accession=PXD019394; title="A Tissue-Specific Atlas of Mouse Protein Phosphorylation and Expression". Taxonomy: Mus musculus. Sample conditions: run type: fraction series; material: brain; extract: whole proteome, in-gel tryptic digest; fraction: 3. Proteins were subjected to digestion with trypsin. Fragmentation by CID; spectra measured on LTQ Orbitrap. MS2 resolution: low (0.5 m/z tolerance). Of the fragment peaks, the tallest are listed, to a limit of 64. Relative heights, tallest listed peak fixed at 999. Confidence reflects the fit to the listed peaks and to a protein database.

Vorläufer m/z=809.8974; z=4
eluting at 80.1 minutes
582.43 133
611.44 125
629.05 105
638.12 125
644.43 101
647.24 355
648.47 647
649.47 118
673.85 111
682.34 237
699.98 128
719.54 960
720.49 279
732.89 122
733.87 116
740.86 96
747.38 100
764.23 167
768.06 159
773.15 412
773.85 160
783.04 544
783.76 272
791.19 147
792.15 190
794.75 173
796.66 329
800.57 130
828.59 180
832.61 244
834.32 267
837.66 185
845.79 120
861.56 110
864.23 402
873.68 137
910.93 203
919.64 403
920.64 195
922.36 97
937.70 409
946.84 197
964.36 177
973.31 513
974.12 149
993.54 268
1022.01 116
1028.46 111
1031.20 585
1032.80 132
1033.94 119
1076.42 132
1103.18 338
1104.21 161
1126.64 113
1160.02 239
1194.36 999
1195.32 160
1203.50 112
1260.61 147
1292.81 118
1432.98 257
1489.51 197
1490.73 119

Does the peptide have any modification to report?
Yes, as follows: carbamidomethylation on C25.

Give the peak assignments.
{"648.47": "y5", "719.54": "y6", "832.61": "y7", "919.64": "y8", "1032.80": "y9", "1292.81": "y11", "647.24": "y11^2+", "910.93": "y16^2+", "946.84": "y17^2+", "638.12": "b11^2+", "773.15": "b14^2+", "937.70": "b17^2+", "973.31": "b18^2+", "1103.18": "b20^2+", "1160.02": "b21^2+", "1432.98": "b26^2+", "1489.51": "b27^2+", "611.44": "b5-H2O", "864.23": "b16-H2O^2+", "1194.36": "b22-H2O^2+", "837.66": "b15^2+ or b7-H2O", "1203.50": "b22^2+ or b10", "649.47": "y5 iso1", "720.49": "y6 iso1", "920.64": "y8 iso1"}

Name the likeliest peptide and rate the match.
EEIKEPESFNAAAQEAEAPYISIAC[Carbamidomethyl]DLIK
Reliability: confident, 99%
Alternative assignments: none

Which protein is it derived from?
Reticulon-4 (Rtn4, Q99P72), residues 653 to 681.

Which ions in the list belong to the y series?
y5, y6, y7, y8, y9, y11, y16 and y17.